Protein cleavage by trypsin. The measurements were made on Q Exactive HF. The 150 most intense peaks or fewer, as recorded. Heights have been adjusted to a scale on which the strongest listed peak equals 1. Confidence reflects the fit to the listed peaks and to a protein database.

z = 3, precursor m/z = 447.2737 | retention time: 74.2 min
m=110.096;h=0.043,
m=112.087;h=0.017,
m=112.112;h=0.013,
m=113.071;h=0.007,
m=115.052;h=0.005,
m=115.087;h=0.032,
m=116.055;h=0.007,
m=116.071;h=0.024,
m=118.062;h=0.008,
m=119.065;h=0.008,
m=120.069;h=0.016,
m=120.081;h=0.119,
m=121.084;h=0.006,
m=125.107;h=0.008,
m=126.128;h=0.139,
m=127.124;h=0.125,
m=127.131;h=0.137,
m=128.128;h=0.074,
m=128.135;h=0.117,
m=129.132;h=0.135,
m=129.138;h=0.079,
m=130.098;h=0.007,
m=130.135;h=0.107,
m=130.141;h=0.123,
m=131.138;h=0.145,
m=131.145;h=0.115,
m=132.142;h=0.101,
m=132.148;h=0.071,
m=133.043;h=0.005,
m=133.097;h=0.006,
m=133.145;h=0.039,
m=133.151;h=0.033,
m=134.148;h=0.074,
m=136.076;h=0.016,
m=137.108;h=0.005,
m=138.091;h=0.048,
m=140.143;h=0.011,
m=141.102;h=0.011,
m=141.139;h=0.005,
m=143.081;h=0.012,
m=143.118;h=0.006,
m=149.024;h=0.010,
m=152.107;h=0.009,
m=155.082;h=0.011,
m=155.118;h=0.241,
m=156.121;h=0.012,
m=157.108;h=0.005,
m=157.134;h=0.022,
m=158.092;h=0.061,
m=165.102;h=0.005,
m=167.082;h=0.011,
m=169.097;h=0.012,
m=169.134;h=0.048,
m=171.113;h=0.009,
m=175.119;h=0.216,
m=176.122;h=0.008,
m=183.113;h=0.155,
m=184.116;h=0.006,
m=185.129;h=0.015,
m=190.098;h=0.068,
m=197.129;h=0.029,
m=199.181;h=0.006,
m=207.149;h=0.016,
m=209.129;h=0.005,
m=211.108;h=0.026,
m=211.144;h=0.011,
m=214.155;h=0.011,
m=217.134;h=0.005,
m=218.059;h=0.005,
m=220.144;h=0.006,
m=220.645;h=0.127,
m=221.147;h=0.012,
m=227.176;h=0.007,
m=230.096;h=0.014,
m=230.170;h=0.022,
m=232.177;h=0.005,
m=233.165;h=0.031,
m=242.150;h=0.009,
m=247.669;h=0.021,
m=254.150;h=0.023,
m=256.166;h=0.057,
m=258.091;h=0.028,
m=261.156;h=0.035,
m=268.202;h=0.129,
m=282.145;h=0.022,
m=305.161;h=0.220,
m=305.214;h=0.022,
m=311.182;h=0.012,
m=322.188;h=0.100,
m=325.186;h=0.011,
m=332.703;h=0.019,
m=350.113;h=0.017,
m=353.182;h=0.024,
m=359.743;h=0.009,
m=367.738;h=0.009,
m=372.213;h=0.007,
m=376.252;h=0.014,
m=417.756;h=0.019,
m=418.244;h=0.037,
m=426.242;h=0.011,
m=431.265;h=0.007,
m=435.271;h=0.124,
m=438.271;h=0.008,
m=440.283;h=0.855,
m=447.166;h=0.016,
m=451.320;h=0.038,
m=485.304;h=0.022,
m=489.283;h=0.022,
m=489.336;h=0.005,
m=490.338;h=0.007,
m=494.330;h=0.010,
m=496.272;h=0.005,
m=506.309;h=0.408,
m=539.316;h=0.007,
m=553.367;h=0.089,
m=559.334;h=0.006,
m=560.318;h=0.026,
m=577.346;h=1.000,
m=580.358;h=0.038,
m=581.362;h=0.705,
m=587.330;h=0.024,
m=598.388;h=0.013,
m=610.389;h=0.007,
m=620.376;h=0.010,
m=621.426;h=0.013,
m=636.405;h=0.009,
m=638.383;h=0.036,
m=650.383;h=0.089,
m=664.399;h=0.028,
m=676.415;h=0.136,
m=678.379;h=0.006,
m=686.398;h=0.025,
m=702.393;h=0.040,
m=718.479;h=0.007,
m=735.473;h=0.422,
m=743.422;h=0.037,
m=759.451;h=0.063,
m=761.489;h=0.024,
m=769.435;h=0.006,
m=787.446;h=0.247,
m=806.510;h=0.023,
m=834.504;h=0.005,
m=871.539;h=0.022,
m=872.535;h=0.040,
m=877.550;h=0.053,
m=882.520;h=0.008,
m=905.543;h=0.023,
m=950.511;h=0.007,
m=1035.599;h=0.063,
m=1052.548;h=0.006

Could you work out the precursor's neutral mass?
It is 1338.799 Da, since (m/z − 1.00728) × 3 gives that value.

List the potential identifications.
(+304.21)-YILNPLFR (fairly high)

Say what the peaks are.
imm. R-NH3 = 112.087; imm. F = 120.081; imm. F M+1 = 121.084; reporter ion = 126.128; reporter ion = 127.124; reporter ion = 127.131; reporter ion = 128.128; reporter ion = 128.135; reporter ion = 129.132; reporter ion = 129.138; reporter ion = 130.135; reporter ion = 130.141; reporter ion = 131.138; reporter ion = 131.145; reporter ion = 132.142; reporter ion = 132.148; reporter ion = 133.145; reporter ion = 133.151; reporter ion = 134.148; imm. Y = 136.076; y1-H2O = 157.108; y1-NH3 = 158.092; y1 = 175.119; y1 M+1 = 176.122; y2-NH3 = 305.161; tag ion = 305.214; y2 = 322.188; internal-LNP = 325.186; y3-NH3 = 418.244; y3 = 435.271; internal-ILNP = 438.271; a1 = 440.283; a2 = 553.367; b2 = 581.362; y6 = 759.451; y7 = 872.535; a5 = 877.550; b5 = 905.543

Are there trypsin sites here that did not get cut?
Missed cleavages: none.

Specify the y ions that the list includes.
y1, y2, y3, y6 and y7.

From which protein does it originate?
Zinc finger CCCH-type antiviral protein 1 (Zc3hav1, Q8K3Y6), residues 574 to 581; number of other genes with the same peptide: 1.